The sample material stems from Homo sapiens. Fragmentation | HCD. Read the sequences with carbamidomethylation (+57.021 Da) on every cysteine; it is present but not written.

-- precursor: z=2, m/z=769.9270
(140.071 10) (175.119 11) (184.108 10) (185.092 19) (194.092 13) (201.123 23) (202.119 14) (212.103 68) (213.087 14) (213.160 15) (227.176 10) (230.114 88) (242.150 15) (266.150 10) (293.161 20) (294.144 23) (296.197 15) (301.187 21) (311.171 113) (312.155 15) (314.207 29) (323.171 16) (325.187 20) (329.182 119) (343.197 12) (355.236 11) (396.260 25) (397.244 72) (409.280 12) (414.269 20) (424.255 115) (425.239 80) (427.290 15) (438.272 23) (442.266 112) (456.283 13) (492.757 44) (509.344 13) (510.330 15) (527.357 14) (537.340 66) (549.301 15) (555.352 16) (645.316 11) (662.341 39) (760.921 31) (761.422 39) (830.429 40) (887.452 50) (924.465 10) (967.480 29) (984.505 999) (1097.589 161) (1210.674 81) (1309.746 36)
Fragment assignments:
175.119: y1
662.341: y5
830.429: y7
887.452: y8
984.505: y9
492.757: y9²⁺
1097.589: y10
549.301: y10²⁺
1210.674: y11
1309.746: y12
230.114: b2
329.182: b3
442.266: b4
555.352: b5
645.316: y5-NH3
967.480: y9-NH3
212.103: b2-H2O
213.087: b2-NH3
311.171: b3-H2O
312.155: b3-NH3
424.255: b4-H2O
425.239: b4-NH3
537.340: b5-H2O
202.119: a2
301.187: a3
414.269: a4
527.357: a5
760.921: precursor-H2O²⁺
201.123: internal TV
213.160: internal VI
227.176: internal IL
266.150: internal PAP
296.197: internal TVI-H2O
314.207: internal TVI
323.171: internal PGPA
427.290: internal TVIL
761.422: precursor-H2O²⁺ isotope
ID: QTVILPGPAPWGFR
Conf.: near certain
Alternatives: nothing close
Elemental formula: C74H111N19O17; Calculated mass: 1537.8405 Da; Mass error: -0.7 ppm; Explained intensity: 89%; Cleavages seen: 8 of 13; Protein's organism: Homo sapiens